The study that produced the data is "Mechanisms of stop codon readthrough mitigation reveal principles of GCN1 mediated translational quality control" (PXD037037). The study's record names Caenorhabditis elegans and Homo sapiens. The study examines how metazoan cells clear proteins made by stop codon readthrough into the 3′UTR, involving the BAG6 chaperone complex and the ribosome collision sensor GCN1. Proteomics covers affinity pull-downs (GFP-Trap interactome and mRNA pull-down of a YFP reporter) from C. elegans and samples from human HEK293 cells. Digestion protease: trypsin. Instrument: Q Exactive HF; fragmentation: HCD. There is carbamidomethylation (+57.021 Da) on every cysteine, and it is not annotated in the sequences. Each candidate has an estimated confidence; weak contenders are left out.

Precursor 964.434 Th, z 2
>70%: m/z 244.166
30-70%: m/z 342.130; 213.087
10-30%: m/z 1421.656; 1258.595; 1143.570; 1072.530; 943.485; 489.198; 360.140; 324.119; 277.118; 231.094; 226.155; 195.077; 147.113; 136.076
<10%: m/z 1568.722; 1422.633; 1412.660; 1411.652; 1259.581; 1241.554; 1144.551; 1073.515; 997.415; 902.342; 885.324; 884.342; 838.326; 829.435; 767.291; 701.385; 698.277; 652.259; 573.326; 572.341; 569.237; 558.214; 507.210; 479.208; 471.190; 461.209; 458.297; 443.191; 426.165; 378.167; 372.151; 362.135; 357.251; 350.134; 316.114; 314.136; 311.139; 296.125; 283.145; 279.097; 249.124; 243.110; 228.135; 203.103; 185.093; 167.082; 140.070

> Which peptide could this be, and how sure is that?
ETEFYDAENQENTIPK
ID confidence: very strong

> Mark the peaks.
136.076 imm Y, 147.113 y1, 203.103 a2, 213.087 b2-H2O, 226.155 y2-H2O, 231.094 b2, 243.110 internal-NQ, 244.166 y2, 249.124 internal-EF-CO, 277.118 internal-EF, 279.097 internal-YD, 283.145 internal-FY-CO, 311.139 internal-FY, 316.114 internal-DAE, 342.130 b3-H2O, 350.134 internal-YDA, 357.251 y3, 360.140 b3, 372.151 internal-ENQ, 378.167 internal-TEF, 426.165 internal-FYD, 443.191 internal-AENQ, 458.297 y4, 489.198 b4-H2O, 507.210 b4, 572.341 y5, 652.259 b5-H2O, 701.385 y6, 767.291 b6-H2O, 829.435 y7, 838.326 b7-H2O, 943.485 y8, 1072.530 y9, 1143.570 y10, 1241.554 y11-NH3, 1258.595 y11, 1421.656 y12, 1568.722 y13

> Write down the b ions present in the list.
b2, b3 and b4.

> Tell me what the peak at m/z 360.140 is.
At m/z 360.140 the ion is b3, which denotes the first 3 residues (ETE), charge 1+.

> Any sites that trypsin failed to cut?
None present.